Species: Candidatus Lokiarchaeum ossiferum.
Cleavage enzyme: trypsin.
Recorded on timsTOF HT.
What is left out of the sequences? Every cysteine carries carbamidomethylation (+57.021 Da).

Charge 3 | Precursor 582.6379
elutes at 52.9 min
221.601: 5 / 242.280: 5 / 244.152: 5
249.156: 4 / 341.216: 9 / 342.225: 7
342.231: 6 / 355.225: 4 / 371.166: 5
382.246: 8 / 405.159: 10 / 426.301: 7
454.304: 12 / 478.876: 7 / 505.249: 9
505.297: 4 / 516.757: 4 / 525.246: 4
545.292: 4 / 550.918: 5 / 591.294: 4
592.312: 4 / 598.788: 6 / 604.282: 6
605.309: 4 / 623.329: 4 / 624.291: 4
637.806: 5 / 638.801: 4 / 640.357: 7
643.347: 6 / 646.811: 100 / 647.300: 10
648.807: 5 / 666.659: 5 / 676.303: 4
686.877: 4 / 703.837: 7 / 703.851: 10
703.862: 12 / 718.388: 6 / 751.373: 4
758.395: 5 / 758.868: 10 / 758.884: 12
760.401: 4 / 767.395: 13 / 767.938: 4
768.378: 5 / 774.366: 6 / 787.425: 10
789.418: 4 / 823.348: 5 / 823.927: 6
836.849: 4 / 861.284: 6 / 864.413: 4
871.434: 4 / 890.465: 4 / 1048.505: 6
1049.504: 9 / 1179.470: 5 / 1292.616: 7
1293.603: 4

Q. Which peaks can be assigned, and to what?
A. y5 = 640.357, y6 +F = 787.425, y8 +CT = 1048.505, y10 +PF = 1292.616, y10^2 = 646.811, y12^2 +QI = 767.395, y13^2 +L = 823.927, b3 +VLQ = 341.216, b4 +I = 454.304, y5-NH3 = 623.329, y7-NH3 = 871.434, y10-H2O^2 = 637.806, y12-H2O^2 = 758.395, y12-NH3^2 = 758.868, internal-PFC = 405.159

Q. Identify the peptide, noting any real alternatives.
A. VLQIPFCTFNTIHR
Confidence in the match: near certain, 99%

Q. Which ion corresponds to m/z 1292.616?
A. The signal at m/z 1292.616 corresponds to y10, namely the last 10 residues (PFCTFNTIHR), charge 1+.